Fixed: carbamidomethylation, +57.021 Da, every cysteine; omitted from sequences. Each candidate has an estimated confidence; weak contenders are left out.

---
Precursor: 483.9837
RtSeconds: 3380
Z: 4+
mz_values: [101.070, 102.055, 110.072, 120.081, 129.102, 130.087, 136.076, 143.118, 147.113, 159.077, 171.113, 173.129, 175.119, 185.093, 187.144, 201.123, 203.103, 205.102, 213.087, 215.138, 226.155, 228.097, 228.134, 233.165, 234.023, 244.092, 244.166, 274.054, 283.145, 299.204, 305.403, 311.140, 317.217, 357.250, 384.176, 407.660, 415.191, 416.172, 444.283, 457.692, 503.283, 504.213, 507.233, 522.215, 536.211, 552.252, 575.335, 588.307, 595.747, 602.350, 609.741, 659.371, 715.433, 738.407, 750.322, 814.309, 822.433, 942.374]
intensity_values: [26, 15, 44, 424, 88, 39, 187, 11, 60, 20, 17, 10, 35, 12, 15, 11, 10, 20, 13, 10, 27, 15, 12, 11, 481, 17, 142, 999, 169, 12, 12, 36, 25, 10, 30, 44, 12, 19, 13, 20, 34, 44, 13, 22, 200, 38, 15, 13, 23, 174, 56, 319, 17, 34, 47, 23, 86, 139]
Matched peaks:
147.113,y1
244.166,y2
357.250,y3
444.283,y4
602.350,y6
715.433,y7
415.191,b3
552.252,b4
814.309,b6
407.660,b6++
942.374,b7
536.211,b8++
609.741,b9++
129.102,y1-H2O
130.087,y1-NH3
226.155,y2-H2O
101.070,immonium Q
102.055,immonium E
110.072,immonium H
120.081,immonium F
Rank 1: REEHM[+15.9949]DQEFISASLPK
Posterior probability: 0.99
PTMs: oxidation on M5
Chemical formula: C82H129N23O29S
Monoisotopic mass: 1931.9047 Da
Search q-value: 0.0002
Taxon: Drosophila melanogaster
Stretches of unproven order: R1-E3, M5-D6, S11-A12

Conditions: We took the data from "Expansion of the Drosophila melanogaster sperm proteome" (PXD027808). The specimen is from Drosophila melanogaster. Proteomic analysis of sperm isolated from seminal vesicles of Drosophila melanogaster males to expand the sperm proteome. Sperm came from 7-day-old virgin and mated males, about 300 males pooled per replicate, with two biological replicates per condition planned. Sample conditions: strain: w1118; material: sperm from seminal vesicles; time: 7 days old; medium: cornmeal medium. Digestion protease: trypsin. Spectra were acquired on Q Exactive.